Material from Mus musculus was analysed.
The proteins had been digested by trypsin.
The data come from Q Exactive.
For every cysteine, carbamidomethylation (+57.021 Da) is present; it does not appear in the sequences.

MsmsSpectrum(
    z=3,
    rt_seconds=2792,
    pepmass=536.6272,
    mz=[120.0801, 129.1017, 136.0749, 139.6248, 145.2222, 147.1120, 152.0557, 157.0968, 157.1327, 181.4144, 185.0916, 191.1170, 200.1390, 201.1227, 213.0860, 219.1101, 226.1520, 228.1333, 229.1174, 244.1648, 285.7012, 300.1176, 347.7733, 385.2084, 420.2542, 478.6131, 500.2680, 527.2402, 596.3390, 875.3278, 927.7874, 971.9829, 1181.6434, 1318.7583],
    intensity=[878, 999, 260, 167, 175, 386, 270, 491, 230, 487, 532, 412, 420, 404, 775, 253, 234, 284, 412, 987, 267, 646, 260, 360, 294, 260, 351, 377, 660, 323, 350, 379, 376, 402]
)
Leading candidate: SPDINIEGPDVKVPK
Estimated confidence: firm, 99%
Also possible: none in contention
PTMs: none
Chemical formula: C71H118N18O24
Theoretical neutral mass: 1606.8566 Da
Intensity explained: 36%
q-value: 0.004
Protein: AHNAK nucleoprotein (Ahnak, E9Q616)
Assignments: 129.1017 [y1-H2O+] | 244.1648 [y2+] | 300.1176 [b3+] | 185.0916 [b2+] | 157.0968 [a2+] | 147.1120 [y1+] | 527.2402 [b5+] | 420.2542 [y8++] | 285.7012 [y5++] | 226.1520 [y2-H2O+]